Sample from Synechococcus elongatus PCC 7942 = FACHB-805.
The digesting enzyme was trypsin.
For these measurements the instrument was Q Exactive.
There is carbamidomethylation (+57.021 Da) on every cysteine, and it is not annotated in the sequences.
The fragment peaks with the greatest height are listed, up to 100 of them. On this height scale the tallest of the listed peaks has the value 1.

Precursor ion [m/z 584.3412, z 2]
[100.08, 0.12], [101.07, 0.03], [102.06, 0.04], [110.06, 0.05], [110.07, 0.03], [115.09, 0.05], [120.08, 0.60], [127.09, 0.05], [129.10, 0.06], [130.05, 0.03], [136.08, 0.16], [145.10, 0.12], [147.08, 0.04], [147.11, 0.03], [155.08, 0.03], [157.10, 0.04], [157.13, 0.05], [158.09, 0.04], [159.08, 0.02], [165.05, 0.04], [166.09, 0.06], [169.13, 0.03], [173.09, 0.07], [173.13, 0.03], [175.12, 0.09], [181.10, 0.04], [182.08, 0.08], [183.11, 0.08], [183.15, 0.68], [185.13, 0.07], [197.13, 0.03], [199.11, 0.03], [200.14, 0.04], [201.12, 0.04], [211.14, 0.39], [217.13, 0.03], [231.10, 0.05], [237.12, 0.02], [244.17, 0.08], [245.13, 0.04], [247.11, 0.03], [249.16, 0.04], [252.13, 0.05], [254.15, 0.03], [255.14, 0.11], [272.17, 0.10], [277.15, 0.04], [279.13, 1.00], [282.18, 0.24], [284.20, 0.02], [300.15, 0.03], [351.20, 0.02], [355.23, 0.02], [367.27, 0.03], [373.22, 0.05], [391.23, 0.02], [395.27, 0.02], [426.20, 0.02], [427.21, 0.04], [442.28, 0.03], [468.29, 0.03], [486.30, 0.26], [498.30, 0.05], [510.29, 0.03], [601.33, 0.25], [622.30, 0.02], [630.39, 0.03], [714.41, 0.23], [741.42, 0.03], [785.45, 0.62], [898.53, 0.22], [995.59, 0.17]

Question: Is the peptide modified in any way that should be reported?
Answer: No modification to report.

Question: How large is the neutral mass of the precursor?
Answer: A neutral mass of 1166.668 Da follows from (m/z − 1.00728) × 2.

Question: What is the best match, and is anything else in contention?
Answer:
1. ATPLALDLTPR | secure

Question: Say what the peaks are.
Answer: 785.45 y7, 486.30 y4, 601.33 y5, 282.18 internal-PLA, 714.41 y6, 898.53 y8, 995.59 y9, 145.10 a2, 255.14 y2-17, 272.17 y2, 175.12 y1, 173.09 b2, 373.22 y3, 498.30 y9^2, 252.13 b3-18, 158.09 y1-17, 155.08 b2-18, 300.15 internal-ALD, 510.29 internal-PLALD, 468.29 y4-18, 395.27 internal-PLAL

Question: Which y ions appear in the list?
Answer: y1, y2, y3, y4, y5, y6, y7, y8 and y9.

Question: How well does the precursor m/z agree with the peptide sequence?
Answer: The theoretical value, m/z 584.3402, yields a relative error of +1.6 ppm.